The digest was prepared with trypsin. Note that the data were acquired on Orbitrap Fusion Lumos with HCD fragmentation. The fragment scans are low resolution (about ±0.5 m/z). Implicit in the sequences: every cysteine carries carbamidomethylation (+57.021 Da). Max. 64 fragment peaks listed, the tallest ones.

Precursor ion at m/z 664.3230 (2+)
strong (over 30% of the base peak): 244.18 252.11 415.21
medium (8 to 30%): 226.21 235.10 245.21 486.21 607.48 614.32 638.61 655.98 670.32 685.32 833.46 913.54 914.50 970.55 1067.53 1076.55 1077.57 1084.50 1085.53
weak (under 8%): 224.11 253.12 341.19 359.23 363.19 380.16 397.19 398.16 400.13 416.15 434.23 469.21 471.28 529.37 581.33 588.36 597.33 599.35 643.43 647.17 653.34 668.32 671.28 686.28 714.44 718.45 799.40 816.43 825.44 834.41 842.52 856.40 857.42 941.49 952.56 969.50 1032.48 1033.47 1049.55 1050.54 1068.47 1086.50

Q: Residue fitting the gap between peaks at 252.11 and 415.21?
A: The residue matching the gap of 163.10 is tyrosine (Y), residue mass 163.06.

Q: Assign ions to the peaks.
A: 244.18: y2 | 252.11: b2 | 415.21: b3 | 235.10: b2-17 | 1084.50: b10 | 1076.55: y10 | 913.54: y9 | 1077.57: y10 isotope | 1067.53: b10-17 | 226.21: y2-18 | 1085.53: b10 isotope | 685.32: b6 | 486.21: b4 | 607.48: y11^2 | 614.32: b5 | 914.50: y9 isotope | 714.44: y7 | 1068.47: b10-17 isotope | 856.40: b8 | 398.16: b3-17 | 799.40: b7 | 359.23: y3 | 643.43: y6 | 416.15: b3 isotope | 969.50: b9 | 842.52: y8 | 224.11: a2 | 668.32: b6-17 | 469.21: b4-17 | 397.19: b3-18 | 597.33: b5-17 | 529.37: y5 | 341.19: y3-18 | 825.44: y8-17 | 941.49: a9 | 857.42: b8 isotope | 686.28: b6 isotope

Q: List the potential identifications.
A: NHYAQANGIDPK
Estimated confidence: 99%

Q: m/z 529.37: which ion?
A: It is y5 at m/z 529.37: the last 5 residues (GIDPK), charge 1+.

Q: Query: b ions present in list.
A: b2, b3, b4, b5, b6, b7, b8, b9 and b10.

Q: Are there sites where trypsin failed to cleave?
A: No missed sites.